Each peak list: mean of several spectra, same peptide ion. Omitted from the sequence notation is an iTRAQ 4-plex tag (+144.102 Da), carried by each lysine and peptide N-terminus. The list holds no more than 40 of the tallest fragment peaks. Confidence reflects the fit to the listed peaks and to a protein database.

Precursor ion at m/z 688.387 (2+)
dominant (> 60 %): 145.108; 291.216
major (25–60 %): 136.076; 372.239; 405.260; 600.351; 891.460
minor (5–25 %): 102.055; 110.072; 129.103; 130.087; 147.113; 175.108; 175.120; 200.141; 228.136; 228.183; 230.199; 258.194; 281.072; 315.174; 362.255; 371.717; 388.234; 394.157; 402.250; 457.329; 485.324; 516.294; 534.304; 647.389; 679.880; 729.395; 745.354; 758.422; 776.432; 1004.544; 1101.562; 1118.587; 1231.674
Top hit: INIDELENK (almost certain, 99%)
PTMs: only the fixed ones
Chemical formula: C54[13C]6H102N14[15N]2O20
Calculated monoisotopic mass: 1374.7598 Da
Share of listed intensity explained: 74%
Bond coverage: 8 of 8
Explained peaks: 291.216 -> y(1), 405.260 -> y(2), 534.304 -> y(3), 647.389 -> y(4), 776.432 -> y(5), 891.460 -> y(6), 1004.544 -> y(7), 1118.587 -> y(8), 258.194 -> b(1), 372.239 -> b(2), 485.324 -> b(3), 600.351 -> b(4), 729.395 -> b(5), 388.234 -> y(2)-NH3, 516.294 -> y(3)-H2O, 758.422 -> y(5)-H2O, 1101.562 -> y(8)-NH3, 230.199 -> a(1), 457.329 -> a(3), 679.880 -> prec-NH3++, 200.141 -> internal NI-CO, 228.136 -> internal NI, 102.055 -> immonium E, 145.108 -> tag ion

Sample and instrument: The material is from Plasmodium falciparum. Tandem mass spectra were obtained by HCD.